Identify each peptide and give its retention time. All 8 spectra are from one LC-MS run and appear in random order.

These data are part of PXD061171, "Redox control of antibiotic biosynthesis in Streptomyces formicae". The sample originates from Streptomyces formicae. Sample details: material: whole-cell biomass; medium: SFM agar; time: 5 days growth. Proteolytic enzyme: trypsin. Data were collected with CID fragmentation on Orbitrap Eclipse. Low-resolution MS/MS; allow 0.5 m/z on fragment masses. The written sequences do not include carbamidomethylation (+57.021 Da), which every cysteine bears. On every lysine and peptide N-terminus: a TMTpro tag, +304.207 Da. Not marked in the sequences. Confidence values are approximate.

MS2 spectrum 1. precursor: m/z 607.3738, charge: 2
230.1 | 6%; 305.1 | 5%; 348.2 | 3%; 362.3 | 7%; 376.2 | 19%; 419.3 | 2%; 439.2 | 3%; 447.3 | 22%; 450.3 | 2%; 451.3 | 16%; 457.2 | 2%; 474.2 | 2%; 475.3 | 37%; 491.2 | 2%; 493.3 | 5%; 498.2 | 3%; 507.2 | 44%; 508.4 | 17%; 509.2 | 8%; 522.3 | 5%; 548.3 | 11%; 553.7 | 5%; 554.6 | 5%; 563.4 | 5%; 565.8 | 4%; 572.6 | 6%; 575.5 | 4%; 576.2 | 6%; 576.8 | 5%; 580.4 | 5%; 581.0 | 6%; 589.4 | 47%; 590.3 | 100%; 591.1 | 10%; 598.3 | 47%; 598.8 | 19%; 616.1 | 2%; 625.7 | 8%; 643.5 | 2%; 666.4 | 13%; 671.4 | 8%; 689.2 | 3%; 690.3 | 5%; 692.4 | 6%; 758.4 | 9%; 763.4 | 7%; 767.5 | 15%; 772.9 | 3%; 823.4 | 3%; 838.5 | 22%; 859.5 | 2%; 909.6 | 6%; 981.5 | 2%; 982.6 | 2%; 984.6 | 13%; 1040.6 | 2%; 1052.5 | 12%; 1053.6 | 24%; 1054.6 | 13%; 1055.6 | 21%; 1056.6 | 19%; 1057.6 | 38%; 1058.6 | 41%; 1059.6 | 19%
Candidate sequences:
1. AATGSAK, 95%
Fragment ions:
451.3: y_1
522.3: y_2
666.4: y_4
767.5: y_5
838.5: y_6
376.2: b_1
447.3: b_2
548.3: b_3
692.4: b_5
763.4: b_6
348.2: a_1
419.3: a_2
598.3: precursor-H2O++
tR = 36.6 min

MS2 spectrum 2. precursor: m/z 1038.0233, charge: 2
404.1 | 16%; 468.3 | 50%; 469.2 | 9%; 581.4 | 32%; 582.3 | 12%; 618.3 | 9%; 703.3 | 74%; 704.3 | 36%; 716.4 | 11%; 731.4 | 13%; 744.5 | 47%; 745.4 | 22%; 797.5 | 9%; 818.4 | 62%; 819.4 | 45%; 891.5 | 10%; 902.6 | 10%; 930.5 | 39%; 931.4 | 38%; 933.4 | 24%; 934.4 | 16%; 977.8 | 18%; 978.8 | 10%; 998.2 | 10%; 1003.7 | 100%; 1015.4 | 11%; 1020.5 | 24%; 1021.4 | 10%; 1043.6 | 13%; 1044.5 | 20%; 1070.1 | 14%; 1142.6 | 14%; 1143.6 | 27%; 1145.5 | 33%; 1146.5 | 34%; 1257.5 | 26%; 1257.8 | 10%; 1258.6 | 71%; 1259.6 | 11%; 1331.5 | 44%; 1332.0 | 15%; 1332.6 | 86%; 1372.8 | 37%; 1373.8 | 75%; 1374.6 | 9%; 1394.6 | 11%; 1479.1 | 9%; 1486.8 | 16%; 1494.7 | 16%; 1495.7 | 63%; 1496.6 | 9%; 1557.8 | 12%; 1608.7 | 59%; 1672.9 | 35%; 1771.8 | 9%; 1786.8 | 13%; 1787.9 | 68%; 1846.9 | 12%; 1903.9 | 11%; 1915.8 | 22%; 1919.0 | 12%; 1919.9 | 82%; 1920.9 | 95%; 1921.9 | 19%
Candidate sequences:
1. YLYWLVDDIADDNR, 99%
Fragment ions:
404.1: y_3
703.3: y_6
818.4: y_7
933.4: y_8
1145.5: y_10
1331.5: y_11
1494.7: y_12
468.3: b_1
581.4: b_2
744.5: b_3
930.5: b_4
1043.6: b_5
1142.6: b_6
1372.8: b_8
1786.8: b_12
1015.4: y_9-NH3
716.4: a_3
902.6: a_4
469.2: b_1 M+1
582.3: b_2 M+1
704.3: y_6 M+1
745.4: b_3 M+1
934.4: y_8 M+1
tR = 105.4 min

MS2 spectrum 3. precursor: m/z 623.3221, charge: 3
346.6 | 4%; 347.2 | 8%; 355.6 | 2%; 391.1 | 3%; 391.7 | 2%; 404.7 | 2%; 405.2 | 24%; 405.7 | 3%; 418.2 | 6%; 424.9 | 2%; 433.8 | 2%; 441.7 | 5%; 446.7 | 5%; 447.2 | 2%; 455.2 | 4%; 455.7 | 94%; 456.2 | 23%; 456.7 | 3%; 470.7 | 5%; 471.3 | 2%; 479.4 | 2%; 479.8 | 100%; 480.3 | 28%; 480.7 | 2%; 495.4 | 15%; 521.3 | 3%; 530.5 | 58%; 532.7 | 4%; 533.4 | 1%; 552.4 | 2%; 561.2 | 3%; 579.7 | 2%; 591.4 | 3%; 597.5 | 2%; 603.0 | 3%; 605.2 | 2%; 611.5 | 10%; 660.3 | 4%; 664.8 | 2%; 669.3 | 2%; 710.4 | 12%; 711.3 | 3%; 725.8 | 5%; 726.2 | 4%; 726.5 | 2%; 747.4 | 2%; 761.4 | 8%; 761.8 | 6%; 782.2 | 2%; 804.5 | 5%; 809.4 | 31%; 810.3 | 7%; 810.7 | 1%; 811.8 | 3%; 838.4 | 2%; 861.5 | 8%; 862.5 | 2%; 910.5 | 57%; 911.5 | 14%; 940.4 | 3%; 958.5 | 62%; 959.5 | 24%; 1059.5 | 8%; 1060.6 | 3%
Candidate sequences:
1. SCTGVTPGGSEIATAR, 99%
Fragment ions:
347.2: y_3
418.2: y_4
747.4: y_7
804.5: y_8
861.5: y_9
958.5: y_10
479.8: y_10++
1059.5: y_11
530.5: y_11++
579.7: y_12++
710.4: b_4
809.4: b_5
405.2: b_5++
910.5: b_6
455.7: b_6++
725.8: b_12++
761.4: b_13++
711.3: b_4 M+1
810.3: b_5 M+1
862.5: y_9 M+1
911.5: b_6 M+1
959.5: y_10 M+1
1060.6: y_11 M+1
tR = 48.7 min

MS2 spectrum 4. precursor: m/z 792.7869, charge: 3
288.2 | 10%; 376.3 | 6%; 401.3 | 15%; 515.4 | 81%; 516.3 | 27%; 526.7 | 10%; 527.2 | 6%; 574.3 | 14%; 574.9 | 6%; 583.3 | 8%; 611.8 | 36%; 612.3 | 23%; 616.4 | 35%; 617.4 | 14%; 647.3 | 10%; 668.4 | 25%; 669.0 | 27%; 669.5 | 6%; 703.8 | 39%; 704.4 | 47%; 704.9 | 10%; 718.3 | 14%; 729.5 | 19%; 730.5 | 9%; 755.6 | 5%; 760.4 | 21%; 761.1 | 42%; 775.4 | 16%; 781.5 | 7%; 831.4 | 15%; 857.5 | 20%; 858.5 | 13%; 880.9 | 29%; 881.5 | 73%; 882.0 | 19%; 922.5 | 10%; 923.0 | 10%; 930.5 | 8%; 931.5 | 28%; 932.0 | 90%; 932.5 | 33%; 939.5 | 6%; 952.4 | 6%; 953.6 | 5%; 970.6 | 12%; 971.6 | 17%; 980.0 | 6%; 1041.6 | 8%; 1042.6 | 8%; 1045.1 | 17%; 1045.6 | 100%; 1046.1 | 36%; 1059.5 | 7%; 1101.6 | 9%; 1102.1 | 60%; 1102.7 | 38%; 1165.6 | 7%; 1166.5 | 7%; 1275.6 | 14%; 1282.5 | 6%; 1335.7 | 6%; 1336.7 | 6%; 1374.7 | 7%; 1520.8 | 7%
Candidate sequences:
1. APEYADTLGLALQLTNILR, 99%
Fragment ions:
288.2: y_2
401.3: y_3
515.4: y_4
616.4: y_5
729.5: y_6
857.5: y_7
970.6: y_8
1041.6: y_9
376.3: b_1
1165.6: b_8
583.3: b_8++
611.8: b_9++
1335.7: b_10
668.4: b_10++
703.8: b_11++
760.4: b_12++
881.5: b_14++
932.0: b_15++
1045.6: b_17++
1101.6: b_18++
922.5: b_15-H2O++
574.3: a_3
516.3: y_4 M+1
617.4: y_5 M+1
730.5: y_6 M+1
858.5: y_7 M+1
tR = 112.4 min

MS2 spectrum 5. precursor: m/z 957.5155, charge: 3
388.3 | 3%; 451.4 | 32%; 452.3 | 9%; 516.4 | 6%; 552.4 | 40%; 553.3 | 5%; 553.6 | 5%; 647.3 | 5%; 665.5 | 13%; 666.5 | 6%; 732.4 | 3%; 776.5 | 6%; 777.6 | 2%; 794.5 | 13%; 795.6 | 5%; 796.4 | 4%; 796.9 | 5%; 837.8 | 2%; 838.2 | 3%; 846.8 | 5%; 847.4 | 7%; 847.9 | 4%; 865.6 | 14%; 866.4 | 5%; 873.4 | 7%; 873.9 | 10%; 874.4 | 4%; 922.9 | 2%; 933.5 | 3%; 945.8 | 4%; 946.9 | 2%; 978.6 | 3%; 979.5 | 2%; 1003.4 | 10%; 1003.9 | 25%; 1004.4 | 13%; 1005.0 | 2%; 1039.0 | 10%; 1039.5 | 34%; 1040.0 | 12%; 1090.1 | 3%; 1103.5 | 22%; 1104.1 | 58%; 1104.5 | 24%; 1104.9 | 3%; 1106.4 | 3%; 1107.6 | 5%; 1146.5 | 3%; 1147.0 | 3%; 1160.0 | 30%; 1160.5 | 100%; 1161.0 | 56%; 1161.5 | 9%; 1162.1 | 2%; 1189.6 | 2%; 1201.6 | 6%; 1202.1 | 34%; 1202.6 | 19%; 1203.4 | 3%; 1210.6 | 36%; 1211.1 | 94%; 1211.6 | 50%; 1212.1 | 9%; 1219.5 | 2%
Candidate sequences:
1. HVADYTDLTAAETAELAELTK, 99%
Fragment ions:
451.4: y_1
552.4: y_2
665.5: y_3
794.5: y_4
865.6: y_5
978.6: y_6
1107.6: y_7
1003.9: b_16++
1039.5: b_17++
1103.5: b_18++
1160.5: b_19++
1211.1: b_20++
452.3: y_1 M+1
553.3: y_2 M+1
666.5: y_3 M+1
795.6: y_4 M+1
866.4: y_5 M+1
tR = 90.0 min

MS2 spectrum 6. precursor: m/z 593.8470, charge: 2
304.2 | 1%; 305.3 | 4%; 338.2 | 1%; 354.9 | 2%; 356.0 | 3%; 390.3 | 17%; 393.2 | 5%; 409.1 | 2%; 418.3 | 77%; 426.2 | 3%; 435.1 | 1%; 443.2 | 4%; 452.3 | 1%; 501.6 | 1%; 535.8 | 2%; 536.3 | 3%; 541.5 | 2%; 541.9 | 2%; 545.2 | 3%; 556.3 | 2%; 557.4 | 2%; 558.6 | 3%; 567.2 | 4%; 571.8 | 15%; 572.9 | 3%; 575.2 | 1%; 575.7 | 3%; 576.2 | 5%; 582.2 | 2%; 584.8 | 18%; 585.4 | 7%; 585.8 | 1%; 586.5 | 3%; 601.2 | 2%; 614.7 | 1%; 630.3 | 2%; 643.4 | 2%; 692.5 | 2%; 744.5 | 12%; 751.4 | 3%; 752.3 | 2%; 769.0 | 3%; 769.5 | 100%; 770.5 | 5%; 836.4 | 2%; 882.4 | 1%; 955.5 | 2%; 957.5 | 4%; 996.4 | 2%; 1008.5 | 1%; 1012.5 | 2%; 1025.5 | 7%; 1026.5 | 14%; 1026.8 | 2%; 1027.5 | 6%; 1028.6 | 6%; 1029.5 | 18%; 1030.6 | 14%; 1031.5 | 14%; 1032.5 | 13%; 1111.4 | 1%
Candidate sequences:
1. LPAGTPNGR, 99%
Fragment ions:
443.2: y_4
601.2: y_6
769.5: y_8
418.3: b_1
643.4: b_4
744.5: b_5
955.5: b_7
426.2: y_4-NH3
751.4: y_8-H2O
390.3: a_1
584.8: precursor-H2O++
770.5: y_8 M+1
tR = 47.6 min

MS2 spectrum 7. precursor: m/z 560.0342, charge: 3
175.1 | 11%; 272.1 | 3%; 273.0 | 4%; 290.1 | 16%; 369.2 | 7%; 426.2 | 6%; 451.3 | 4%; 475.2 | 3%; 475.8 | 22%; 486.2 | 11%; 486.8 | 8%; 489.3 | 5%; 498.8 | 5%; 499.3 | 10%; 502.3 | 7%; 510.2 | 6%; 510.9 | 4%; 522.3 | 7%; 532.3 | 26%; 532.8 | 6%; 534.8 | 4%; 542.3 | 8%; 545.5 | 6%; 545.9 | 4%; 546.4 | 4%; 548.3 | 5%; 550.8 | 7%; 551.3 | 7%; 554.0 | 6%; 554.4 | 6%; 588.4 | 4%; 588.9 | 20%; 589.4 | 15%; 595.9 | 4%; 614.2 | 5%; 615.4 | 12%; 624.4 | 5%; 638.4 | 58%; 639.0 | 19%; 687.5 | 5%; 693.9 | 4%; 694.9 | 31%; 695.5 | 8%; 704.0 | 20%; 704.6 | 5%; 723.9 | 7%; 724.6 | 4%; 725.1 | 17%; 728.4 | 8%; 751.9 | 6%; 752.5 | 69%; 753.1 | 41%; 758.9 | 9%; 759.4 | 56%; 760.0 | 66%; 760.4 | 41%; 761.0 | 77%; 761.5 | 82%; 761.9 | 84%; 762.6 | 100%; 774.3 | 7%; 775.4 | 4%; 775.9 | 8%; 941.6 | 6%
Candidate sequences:
1. KNVLLVIDR, 99%
Fragment ions:
175.1: y_1
290.1: y_2
502.3: y_4
615.4: y_5
728.4: y_6
941.6: y_8
475.8: b_3++
532.3: b_4++
588.9: b_5++
638.4: b_6++
694.9: b_7++
752.5: b_8++
tR = 70.1 min

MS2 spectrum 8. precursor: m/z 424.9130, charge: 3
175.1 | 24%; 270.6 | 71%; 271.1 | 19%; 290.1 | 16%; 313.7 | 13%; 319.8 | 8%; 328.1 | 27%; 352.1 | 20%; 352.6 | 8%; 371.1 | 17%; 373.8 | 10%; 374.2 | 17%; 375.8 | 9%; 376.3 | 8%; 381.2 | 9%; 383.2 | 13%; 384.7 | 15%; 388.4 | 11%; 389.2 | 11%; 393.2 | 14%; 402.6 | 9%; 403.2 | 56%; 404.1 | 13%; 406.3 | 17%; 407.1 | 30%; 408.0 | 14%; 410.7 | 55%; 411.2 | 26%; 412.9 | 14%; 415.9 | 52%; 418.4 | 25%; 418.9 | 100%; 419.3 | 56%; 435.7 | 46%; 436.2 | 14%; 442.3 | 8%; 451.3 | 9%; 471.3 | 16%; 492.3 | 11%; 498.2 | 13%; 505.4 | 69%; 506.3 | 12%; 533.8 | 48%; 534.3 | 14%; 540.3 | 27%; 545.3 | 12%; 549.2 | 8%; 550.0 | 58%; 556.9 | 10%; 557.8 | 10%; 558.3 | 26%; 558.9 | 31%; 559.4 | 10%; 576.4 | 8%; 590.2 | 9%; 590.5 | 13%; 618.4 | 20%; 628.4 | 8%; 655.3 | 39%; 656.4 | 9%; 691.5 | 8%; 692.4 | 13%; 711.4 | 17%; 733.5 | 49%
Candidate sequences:
1. TVLDHLDR, 99%
Fragment ions:
175.1: y_1
290.1: y_2
403.2: y_3
540.3: y_4
270.6: y_4++
655.3: y_5
328.1: y_5++
384.7: y_6++
406.3: b_1
505.4: b_2
618.4: b_3
733.5: b_4
435.7: b_5++
492.3: b_6++
550.0: b_7++
418.9: precursor-H2O+++
404.1: y_3 M+1
506.3: b_2 M+1
656.4: y_5 M+1
tR = 57.6 min